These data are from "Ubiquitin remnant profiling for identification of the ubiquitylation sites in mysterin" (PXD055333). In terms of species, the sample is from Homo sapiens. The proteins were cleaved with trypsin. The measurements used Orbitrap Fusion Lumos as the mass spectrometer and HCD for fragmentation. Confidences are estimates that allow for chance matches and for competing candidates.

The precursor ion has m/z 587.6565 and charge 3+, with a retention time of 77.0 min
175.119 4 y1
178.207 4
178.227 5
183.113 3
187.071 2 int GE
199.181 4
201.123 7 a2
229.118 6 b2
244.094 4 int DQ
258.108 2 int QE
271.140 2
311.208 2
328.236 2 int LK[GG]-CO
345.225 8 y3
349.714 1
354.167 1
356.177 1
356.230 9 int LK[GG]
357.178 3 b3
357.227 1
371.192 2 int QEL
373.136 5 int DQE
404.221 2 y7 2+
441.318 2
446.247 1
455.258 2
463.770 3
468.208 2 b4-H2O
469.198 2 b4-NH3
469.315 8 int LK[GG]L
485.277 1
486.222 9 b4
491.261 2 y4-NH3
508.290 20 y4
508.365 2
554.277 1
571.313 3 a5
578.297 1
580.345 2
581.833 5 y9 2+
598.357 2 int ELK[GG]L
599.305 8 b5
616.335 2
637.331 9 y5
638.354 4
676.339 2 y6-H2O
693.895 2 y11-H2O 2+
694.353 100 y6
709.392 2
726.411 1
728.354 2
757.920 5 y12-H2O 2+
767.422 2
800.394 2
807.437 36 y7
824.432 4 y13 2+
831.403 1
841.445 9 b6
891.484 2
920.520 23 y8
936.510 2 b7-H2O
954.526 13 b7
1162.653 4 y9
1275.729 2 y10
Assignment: LDQELK[GG]LIGEYGLR (0.99)
Modifications: a diglycine remnant of ubiquitin on K6
Chemical formula: C78H129N21O25
Intensity explained: 84%
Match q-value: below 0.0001
Taxon: Homo sapiens
Order taken from the database: G12-L13